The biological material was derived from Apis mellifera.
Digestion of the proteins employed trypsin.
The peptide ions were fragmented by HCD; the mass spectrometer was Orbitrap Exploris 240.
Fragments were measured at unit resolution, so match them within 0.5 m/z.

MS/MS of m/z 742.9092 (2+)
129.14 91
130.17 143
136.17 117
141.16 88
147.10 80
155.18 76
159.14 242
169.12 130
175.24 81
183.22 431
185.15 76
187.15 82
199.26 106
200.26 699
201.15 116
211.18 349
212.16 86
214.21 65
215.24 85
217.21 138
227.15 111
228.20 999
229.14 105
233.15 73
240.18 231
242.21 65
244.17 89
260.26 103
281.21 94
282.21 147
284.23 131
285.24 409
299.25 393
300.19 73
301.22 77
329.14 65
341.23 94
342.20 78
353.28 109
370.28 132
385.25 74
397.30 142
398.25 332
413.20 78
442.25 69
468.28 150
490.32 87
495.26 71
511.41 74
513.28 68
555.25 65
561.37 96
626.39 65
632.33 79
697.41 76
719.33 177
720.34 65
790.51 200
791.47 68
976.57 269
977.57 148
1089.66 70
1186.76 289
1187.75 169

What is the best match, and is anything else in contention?
NLAPIWASAATELK, probability 99%

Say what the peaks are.
129.14 (y1-H2O) | 130.17 (y1-NH3) | 147.10 (y1) | 159.14 (imm W) | 200.26 (a2) | 211.18 (b2-NH3) | 228.20 (b2) | 242.21 (y2-H2O) | 260.26 (y2) | 281.21 (b3-H2O) | 282.21 (b3-NH3) | 299.25 (b3) | 490.32 (y4) | 561.37 (y5) | 632.33 (y6) | 719.33 (y7) | 720.34 (y7 M+1) | 790.51 (y8) | 791.47 (y8 M+1) | 976.57 (y9) | 1089.66 (y10) | 1186.76 (y11) | 1187.75 (y11 M+1)

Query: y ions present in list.
y1, y2, y4, y5, y6, y7, y8, y9, y10 and y11.

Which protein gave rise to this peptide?
protein disulfide-isomerase (412526, A0A7M7R900), residues 184 to 197.

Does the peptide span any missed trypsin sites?
The peptide contains none.